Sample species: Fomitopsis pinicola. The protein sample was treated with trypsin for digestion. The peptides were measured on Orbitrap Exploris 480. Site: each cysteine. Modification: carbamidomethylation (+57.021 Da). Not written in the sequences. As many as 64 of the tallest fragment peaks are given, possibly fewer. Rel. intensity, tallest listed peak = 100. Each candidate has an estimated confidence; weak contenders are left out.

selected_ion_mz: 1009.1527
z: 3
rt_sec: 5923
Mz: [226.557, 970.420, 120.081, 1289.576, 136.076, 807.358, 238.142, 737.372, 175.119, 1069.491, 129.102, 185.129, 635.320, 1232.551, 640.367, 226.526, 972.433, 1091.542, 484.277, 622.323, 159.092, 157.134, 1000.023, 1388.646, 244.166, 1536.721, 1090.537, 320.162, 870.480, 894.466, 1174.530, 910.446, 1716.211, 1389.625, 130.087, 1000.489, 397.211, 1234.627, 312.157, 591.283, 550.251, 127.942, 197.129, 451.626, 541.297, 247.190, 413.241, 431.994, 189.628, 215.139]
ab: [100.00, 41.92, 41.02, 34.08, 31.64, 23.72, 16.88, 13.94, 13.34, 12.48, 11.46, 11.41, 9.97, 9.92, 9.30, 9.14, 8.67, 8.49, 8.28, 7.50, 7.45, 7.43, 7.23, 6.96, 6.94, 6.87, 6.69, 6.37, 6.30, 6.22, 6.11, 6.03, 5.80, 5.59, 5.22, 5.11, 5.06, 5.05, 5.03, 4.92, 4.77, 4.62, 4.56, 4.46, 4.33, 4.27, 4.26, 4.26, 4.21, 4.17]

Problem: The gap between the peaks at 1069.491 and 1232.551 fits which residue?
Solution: The spacing of 163.060 matches tyrosine (Y), whose residue mass is 163.063.

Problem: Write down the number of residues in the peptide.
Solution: The peptide is 29 residues long.

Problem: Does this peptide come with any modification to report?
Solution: None to report.

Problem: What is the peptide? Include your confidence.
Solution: ALLDAGVTYDAVETAFVGYVYGDSTSGQR [very strong]

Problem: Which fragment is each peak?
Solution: 175.119 y1, 807.358 y8, 970.420 y9, 1069.491 y10, 1232.551 y11, 1289.576 y12, 1388.646 y13, 185.129 b2, 413.241 b4, 484.277 b5, 541.297 b6, 640.367 b7, 1090.537 b11, 157.134 a2, 320.162 int TAF, 120.081 imm. F, 136.076 imm. Y, 1091.542 b11+i

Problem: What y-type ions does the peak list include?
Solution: y1, y8, y9, y10, y11, y12 and y13.